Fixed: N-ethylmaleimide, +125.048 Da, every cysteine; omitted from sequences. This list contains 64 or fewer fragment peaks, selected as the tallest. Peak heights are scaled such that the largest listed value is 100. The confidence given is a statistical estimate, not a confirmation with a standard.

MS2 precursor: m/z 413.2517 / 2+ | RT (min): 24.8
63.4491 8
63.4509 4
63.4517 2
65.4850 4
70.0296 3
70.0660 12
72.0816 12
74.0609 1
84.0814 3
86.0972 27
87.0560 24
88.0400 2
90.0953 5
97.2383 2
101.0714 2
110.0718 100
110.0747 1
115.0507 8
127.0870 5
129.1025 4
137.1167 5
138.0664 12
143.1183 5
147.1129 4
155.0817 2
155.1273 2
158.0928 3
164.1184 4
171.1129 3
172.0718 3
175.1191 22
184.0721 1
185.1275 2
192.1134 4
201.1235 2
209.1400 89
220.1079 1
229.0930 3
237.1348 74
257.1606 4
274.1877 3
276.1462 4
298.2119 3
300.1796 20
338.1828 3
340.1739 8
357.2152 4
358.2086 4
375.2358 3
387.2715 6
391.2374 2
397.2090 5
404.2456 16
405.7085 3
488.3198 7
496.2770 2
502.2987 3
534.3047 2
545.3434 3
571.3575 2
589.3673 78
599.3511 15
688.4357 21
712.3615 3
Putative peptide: HVTITVR
Certainty: 99%
Molecular formula: C36H64N12O10 | Precursor error: +2.4 ppm | Share of listed intensity explained: 68% | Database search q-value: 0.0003 | Neutral mass: 824.489 Da | Stretches of unproven order: none
Annotated peaks:
63.4491 8 ?
63.4509 4 ?
63.4517 2 ?
65.4850 4 ?
70.0296 3 ?
70.0660 12 ?
72.0816 12 imm V
74.0609 1 imm T
84.0814 3 ?
86.0972 27 imm L/I
87.0560 24 ?
88.0400 2 ?
90.0953 5 ?
97.2383 2 ?
101.0714 2 ?
110.0718 100 imm H
110.0747 1 ?
115.0507 8 ?
127.0870 5 ?
129.1025 4 ?
137.1167 5 ?
138.0664 12 ?
143.1183 5 ?
147.1129 4 ?
155.0817 2 ?
155.1273 2 ?
158.0928 3 y1-NH3
164.1184 4 ?
171.1129 3 ?
172.0718 3 ?
175.1191 22 y1
184.0721 1 ?
185.1275 2 ?
192.1134 4 ?
201.1235 2 VT internal
209.1400 89 a2
220.1079 1 ?
229.0930 3 ?
237.1348 74 b2
257.1606 4 y2-NH3
274.1877 3 y2
276.1462 4 ?
298.2119 3 ?
300.1796 20 ?
338.1828 3 b3
340.1739 8 ?
357.2152 4 ?
358.2086 4 y3-NH3
375.2358 3 y3
387.2715 6 ?
391.2374 2 ?
397.2090 5 ?
404.2456 16 parent-H2O²⁺
405.7085 3 ?
488.3198 7 y4
496.2770 2 ?
502.2987 3 ?
534.3047 2 b5-H2O
545.3434 3 ?
571.3575 2 y5-H2O
589.3673 78 y5
599.3511 15 ?
688.4357 21 y6
712.3615 3 ?

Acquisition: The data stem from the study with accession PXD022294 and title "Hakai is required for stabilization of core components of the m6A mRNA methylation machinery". The origin of the sample is Drosophila melanogaster. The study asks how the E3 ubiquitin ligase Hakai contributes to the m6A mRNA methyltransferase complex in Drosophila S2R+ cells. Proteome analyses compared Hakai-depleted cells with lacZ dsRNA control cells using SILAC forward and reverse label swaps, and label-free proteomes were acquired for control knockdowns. Sample details: strain: S2R+; material: cells; silac mix: Hakai knockdown (heavy) vs lacZ control knockdown (light), forward. The protease here was trypsin. MS instrument: Q Exactive Plus | fragmentation: HCD.